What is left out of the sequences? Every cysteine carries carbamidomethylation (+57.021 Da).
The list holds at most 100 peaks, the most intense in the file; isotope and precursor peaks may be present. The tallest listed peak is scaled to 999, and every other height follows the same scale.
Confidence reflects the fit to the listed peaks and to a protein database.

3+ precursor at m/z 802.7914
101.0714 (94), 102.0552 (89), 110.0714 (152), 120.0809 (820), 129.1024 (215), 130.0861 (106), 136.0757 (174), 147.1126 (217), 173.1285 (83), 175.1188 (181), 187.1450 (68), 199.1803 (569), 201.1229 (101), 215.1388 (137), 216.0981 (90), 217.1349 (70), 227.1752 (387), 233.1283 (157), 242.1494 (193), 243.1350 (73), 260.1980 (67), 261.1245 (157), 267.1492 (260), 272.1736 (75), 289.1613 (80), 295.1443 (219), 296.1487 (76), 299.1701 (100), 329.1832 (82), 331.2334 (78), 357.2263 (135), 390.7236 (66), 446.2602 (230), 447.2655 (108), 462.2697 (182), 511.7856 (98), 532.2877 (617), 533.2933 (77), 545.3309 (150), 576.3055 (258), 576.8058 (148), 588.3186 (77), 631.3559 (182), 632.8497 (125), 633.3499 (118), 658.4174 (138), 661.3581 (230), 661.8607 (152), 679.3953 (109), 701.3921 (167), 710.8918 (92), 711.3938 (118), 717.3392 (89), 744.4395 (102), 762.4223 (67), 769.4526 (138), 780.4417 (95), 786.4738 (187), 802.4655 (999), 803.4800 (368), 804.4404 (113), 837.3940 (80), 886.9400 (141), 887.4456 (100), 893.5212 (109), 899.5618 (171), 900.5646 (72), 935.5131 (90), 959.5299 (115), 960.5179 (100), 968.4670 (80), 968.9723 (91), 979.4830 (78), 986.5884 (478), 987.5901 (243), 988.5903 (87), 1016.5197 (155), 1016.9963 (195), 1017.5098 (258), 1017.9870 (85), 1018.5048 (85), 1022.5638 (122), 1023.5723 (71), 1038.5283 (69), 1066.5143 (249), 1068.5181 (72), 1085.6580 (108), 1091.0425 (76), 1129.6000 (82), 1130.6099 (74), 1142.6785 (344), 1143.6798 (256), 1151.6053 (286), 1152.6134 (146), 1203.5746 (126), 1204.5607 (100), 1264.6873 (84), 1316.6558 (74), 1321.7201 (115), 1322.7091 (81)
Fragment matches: imm. Q 101.07 | imm. E 102.06 | y1-H2O 129.10 | y1-NH3 130.09 | y1 147.11 | a2 173.13 | b2 201.12 | y2 260.20 | SLQ internal 329.18 | y3 331.23 | b3 357.23 | b7^2+ 390.72 | y4 446.26 | y4 M+1 447.27 | b9^2+ 511.79 | y5 545.33 | b10^2+ 576.31 | b10^2+ M+1 576.81 | b11^2+ 632.85 | b11^2+ M+1 633.35 | y6 658.42 | b12^2+ 661.36 | b12^2+ M+1 661.86 | b6 679.40 | b13^2+ 710.89 | b13^2+ M+1 711.39 | b7-H2O 762.42 | y7-NH3 769.45 | b7 780.44 | y7 786.47 | b8 893.52 | y8 899.56 | y8 M+1 900.56 | y9 986.59 | y9 M+1 987.59 | y9 M+2 988.59 | b9 1022.56 | b9 M+1 1023.57 | y10 1085.66 | y11 1142.68 | y11 M+1 1143.68 | b10 1151.61 | b10 M+1 1152.61 | b11 1264.69 | b12 1321.72
Likeliest peptide: ISRPPQTLEELGVSLQLVDALK
How sure: 99%
Modified residues: none | Calculated mass: 2405.3530 Da | Mass error: -0.3 ppm | Share of listed intensity explained: 41% | Bond coverage: 18 of 21 | Measured neutral mass: 2405.352 Da

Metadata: Source organism: Homo sapiens. Experimental condition: material: ejaculated spermatozoa. Proteolysis was carried out with trypsin. These are HCD spectra.